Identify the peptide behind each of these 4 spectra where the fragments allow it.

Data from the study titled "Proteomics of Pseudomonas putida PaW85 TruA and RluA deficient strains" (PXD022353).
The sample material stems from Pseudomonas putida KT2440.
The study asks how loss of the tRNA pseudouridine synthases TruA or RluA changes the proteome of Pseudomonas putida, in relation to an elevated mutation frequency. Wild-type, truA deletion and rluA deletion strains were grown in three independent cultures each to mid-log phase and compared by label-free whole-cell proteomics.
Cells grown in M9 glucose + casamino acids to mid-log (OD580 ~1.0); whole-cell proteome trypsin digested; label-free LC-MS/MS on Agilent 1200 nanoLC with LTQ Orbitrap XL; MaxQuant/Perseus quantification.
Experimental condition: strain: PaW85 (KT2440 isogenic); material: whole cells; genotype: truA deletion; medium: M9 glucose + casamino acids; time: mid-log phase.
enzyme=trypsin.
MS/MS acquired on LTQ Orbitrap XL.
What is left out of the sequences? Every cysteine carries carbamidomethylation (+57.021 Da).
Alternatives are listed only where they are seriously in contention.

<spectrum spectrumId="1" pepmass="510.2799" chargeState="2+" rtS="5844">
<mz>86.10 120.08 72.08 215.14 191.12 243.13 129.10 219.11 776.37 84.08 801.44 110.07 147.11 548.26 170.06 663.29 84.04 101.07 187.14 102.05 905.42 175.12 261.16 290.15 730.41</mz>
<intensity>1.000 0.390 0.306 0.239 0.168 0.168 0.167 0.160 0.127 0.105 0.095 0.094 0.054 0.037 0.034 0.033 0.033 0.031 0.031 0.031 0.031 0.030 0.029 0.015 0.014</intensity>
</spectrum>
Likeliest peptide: FAALQDAGVK - low, 55% or FAALDQINK - very low, 5%
Ion assignments, taking the likeliest candidate: V immonium 72.08 | Q-NH3 immonium 84.04 | K-NH3 immonium 84.08 | L/I immonium 86.10 | Q immonium 101.07 | F immonium 120.08 | y1-H2O+ 129.10 | y1+ 147.11 | a2+ 191.12 | b2+ 219.11 | b3+ 290.15 | y7+ 730.41 | y8+ 801.44

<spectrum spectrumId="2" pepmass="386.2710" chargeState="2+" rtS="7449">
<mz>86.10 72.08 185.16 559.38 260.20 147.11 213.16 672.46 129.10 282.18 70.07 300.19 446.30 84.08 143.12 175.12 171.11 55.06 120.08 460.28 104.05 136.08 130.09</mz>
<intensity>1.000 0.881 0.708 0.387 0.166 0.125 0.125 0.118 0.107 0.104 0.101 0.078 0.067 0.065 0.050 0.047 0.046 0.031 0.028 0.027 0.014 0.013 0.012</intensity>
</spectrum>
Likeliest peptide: VILSVLK - low, 50% or VIISVLK - very low, 20% or VILSVIK - very low, 20%
Ion assignments, taking the likeliest candidate: V immonium 72.08 | K-NH3 immonium 84.08 | L/I immonium 86.10 | y1-H2O+ 129.10 | y1-NH3+ 130.09 | y1+ 147.11 | a2+ 185.16 | b2+ 213.16 | y2+ 260.20 | internal LSV-H2O 282.18 | internal LSV 300.19 | y4+ 446.30 | y5+ 559.38 | y6+ 672.46

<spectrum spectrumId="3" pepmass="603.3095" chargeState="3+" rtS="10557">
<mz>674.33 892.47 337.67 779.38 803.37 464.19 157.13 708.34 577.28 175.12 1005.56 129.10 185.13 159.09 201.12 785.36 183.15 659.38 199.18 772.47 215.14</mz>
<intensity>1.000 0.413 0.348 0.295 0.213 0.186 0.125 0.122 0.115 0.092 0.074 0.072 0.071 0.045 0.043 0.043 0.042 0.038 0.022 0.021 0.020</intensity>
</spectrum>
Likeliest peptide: ALAEHWALIEPLCER - medium, 75% or ALAEHWALLEPLCER - very low, 25%
Ion assignments, taking the likeliest candidate: a2+ 157.13 | W immonium 159.09 | y1+ 175.12 | b2+ 185.13 | y5++ 337.67 | y3+ 464.19 | y4+ 577.28 | y5+ 674.33 | b6+ 708.34 | b7+ 779.38 | y6-H2O+ 785.36 | y6+ 803.37 | b8+ 892.47 | b9+ 1005.56

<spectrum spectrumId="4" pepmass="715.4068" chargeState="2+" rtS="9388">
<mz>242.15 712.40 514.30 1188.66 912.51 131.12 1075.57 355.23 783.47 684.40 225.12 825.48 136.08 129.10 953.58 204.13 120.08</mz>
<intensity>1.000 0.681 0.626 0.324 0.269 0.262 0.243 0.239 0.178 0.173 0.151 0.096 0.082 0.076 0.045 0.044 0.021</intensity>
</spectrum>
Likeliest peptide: LQLYSLPTPNGVK - medium, 70% or IQLYSLPTPNGVK - very low, 25%
Ion assignments, taking the likeliest candidate: y1-H2O+ 129.10 | Y immonium 136.08 | b2-NH3+ 225.12 | b2+ 242.15 | b3+ 355.23 | y5+ 514.30 | y7+ 712.40 | y8+ 825.48 | y9+ 912.51 | y10+ 1075.57 | y11+ 1188.66